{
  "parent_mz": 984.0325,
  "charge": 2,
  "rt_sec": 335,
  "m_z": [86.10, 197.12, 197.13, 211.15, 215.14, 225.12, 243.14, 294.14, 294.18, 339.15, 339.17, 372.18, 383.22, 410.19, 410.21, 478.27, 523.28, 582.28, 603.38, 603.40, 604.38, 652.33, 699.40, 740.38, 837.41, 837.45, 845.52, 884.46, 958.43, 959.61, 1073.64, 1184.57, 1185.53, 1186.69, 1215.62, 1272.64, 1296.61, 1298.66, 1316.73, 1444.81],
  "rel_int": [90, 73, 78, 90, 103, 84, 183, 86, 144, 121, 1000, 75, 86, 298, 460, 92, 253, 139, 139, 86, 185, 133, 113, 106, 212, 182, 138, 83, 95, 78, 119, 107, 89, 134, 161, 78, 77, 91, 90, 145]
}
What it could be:
  [Gln->pyro-Glu]-QLNALEELDINKPLVFK: 99%
Elemental formula: C91H147N21O27
Share of listed intensity explained: 51%
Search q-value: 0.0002
Source protein: DNA polymerase III subunit alpha (dnaE, P56157)
Location: 1071-1087
Taxon: Helicobacter pylori
Neutral mass: 1966.050 Da
Identified fragments:
197.13  a(2)
225.12  b(2)
294.18  y(2)
339.17  b(3)
372.18  LEE internal
410.21  b(4)
523.28  b(5)
603.38  y(5)
652.33  b(6)
837.45  b(15)^2
845.52  y(7)
1073.64  y(9)
1186.69  y(10)
1444.81  y(12)

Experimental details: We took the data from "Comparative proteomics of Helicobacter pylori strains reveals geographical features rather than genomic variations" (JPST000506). Sample details: organism: Helicobacter pylori. Digestion was done with trypsin.